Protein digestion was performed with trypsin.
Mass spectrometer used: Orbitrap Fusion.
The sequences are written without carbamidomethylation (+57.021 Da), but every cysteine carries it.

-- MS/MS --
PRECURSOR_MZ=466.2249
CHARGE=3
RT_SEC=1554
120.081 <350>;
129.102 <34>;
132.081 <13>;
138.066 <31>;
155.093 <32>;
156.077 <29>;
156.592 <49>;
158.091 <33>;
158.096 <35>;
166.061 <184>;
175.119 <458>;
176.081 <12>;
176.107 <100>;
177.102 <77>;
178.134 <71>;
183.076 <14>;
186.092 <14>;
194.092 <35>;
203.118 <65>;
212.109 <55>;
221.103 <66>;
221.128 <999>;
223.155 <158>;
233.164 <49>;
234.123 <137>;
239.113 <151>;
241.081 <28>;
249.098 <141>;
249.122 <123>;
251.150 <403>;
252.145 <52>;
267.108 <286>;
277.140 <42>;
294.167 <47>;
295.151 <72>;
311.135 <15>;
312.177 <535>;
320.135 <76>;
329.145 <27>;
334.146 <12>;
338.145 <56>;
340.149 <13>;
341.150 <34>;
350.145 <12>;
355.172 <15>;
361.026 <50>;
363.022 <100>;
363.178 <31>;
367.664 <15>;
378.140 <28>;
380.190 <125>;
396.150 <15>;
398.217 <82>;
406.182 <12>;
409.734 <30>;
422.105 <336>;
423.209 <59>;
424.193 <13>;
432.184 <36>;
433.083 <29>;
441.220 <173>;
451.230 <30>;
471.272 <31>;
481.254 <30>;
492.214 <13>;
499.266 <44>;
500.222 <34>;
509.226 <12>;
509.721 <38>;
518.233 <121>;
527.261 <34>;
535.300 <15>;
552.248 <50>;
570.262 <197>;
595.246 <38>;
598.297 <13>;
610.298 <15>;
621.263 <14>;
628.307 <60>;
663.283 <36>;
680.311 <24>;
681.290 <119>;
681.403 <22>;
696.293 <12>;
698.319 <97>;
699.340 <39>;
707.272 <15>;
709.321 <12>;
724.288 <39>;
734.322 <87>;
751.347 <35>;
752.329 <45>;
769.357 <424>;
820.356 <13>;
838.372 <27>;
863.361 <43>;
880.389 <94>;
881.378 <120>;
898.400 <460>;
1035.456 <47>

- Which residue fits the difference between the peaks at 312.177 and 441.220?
  The gap equals 129.043 and corresponds to glutamate (E), which has a residue mass of 129.043.

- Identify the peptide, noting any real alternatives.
  TFLHEAQEEHR (almost certain)

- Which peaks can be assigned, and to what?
  * 175.119 = y1
* 312.177 = y2
* 156.592 = y2 2+
* 441.220 = y3
* 570.262 = y4
* 698.319 = y5
* 769.357 = y6
* 898.400 = y7
* 1035.456 = y8
* 518.233 = y8 2+
* 249.122 = b2
* 499.266 = b4
* 628.307 = b5
* 699.340 = b6
* 158.091 = y1-NH3
* 294.167 = y2-H2O
* 295.151 = y2-NH3
* 423.209 = y3-H2O
* 424.193 = y3-NH3
* 212.109 = y3-H2O 2+
* 552.248 = y4-H2O
* 680.311 = y5-H2O
* 681.290 = y5-NH3
* 341.150 = y5-NH3 2+
* 751.347 = y6-H2O
* 752.329 = y6-NH3
* 880.389 = y7-H2O
* 881.378 = y7-NH3
* 509.226 = y8-H2O 2+
* 509.721 = y8-NH3 2+
* 481.254 = b4-H2O
* 610.298 = b5-H2O
* 221.128 = a2
* 471.272 = a4
* 223.155 = internal LH-CO
* 239.113 = internal HE-CO
* 249.098 = internal HE-H2O
* 251.150 = internal LH
* 267.108 = internal HE
* 311.135 = internal EAQ-H2O
* 320.135 = internal HEA-H2O
* 329.145 = internal EAQ
* 338.145 = internal HEA
* 378.140 = internal EEH-H2O
* 380.190 = internal LHE
* 396.150 = internal EEH
* 398.217 = internal FLH
* 451.230 = internal LHEA
* 527.261 = internal FLHE
* 120.081 = imm(F)

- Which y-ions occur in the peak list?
  y1, y2, y3, y4, y5, y6, y7 and y8.

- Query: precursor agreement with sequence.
  From the calculated m/z, 466.2250, an error of -0.2 ppm follows.

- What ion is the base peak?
  For m/z 221.128, the assignment is a2: the first 2 residues (TF), charge 1+, minus CO.

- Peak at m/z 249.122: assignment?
  The signal at m/z 249.122 is annotated b2: the first 2 residues (TF), charge 1+.